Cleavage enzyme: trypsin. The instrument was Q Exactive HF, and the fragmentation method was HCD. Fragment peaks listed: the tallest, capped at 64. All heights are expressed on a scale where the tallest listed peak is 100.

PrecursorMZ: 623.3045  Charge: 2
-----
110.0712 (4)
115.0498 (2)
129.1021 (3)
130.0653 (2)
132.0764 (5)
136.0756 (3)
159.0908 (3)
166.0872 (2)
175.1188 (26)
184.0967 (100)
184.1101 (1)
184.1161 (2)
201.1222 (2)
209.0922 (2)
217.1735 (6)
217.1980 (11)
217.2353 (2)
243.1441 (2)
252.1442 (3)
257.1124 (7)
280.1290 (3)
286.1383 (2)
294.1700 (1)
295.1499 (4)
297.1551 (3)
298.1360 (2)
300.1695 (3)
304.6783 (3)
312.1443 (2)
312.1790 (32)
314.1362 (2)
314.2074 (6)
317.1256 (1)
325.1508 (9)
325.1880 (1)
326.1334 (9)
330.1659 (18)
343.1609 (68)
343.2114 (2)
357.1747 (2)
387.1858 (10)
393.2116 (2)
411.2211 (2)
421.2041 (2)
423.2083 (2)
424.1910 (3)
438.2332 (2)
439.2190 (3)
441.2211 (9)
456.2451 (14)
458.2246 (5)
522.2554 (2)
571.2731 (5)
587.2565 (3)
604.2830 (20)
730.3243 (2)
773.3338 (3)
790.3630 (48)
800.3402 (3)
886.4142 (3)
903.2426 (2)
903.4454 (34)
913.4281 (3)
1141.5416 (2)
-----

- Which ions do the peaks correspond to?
  y1+ (175.1188); y2+ (312.1790); y3+ (441.2211); y4+ (604.2830); y5+ (790.3630); y6+ (903.4454); b2+ (343.1609); b3+ (456.2451); y2-NH3+ (295.1499); y3-H2O+ (423.2083); y3-NH3+ (424.1910); y4-NH3+ (587.2565); y5-NH3+ (773.3338); y6-NH3+ (886.4142); b2-H2O+ (325.1508); b2-NH3+ (326.1334); b3-H2O+ (438.2332); b3-NH3+ (439.2190); int. IW (300.1695); imm. H (110.0712); imm. Y (136.0756); imm. W (159.0908)

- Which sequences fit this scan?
  NK(+100.02)IWYEHR
Reliability: almost certain, 99%
Also possible: none close

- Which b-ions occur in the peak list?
  b2 and b3.

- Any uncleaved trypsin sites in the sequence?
  There are none.